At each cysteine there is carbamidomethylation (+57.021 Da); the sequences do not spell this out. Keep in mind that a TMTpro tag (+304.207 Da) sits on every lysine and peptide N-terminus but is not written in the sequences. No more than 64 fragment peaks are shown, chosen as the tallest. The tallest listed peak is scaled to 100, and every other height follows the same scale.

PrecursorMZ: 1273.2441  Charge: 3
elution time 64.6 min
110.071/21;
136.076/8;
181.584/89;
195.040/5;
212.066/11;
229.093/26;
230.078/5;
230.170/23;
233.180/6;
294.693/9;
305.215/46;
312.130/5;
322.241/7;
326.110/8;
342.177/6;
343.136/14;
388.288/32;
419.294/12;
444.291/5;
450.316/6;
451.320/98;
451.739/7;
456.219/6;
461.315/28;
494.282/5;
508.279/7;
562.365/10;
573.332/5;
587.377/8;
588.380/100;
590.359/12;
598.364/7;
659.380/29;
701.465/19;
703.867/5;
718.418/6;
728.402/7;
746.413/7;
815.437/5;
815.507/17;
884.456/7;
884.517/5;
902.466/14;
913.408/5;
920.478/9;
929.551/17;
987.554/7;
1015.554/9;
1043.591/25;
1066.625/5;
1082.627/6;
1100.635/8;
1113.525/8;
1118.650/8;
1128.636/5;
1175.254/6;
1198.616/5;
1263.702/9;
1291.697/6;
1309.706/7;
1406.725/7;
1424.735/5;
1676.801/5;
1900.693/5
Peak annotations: 451.320 (y1), 588.380 (y2), 294.693 (y2^2), 701.465 (y3), 815.507 (y4), 929.551 (y5), 1043.591 (y6), 461.315 (b1), 590.359 (b2), 573.332 (b2-NH3), 659.380 (b3-H3PO4), 746.413 (b4-H3PO4), 913.408 (b5-H2O), 920.478 (b6-H3PO4), 1113.525 (b7-H2O), 562.365 (a2), 229.093 (internal NN), 342.177 (internal NNI), 343.136 (internal NNN), 456.219 (internal NNIN), 110.071 (Imm-H), 136.076 (Imm-Y), 305.215 (cleaved tag)
Putative IDs: {"RES(ph)SSSLLY(ph)NNNNNNNM(ox)NNINNNIHK via the M+1 peak": "very weak", "RES(ph)SS(ph)SLLYNNNNNNNM(ox)NNINNNIHK via the M+1 peak": "very weak", "RES(ph)SSS(ph)LLYNNNNNN(deam)NM(ox)NNINNNIHK": "very weak", "RES(ph)SSS(ph)LLYNNNNN(deam)NNM(ox)NNINNNIHK": "very weak"}
Measured neutral mass: 3816.710 Da (M+1 peak)

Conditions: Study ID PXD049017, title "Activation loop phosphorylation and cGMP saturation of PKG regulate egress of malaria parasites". Derived from Plasmodium falciparum 3D7. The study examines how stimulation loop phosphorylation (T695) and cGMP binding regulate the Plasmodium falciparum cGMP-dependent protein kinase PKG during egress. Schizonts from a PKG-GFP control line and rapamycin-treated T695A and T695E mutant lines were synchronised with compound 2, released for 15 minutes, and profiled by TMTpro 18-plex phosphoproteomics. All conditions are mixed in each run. Experimental condition: strain: 3D7; material: schizonts; treatment: compound 2 for 2 h then washout for 15 min; extract: phosphopeptides (SMOAC TiO2 and Fe-NTA), high pH reversed-phase fraction; tmt mix: PKG-GFP control, pkg T695A and pkg T695E lines (rapamycin treated), 3 biological x 2 technical replicates; fraction: 4. Digestion: trypsin. The instrument was Orbitrap Eclipse, and the fragmentation method was HCD.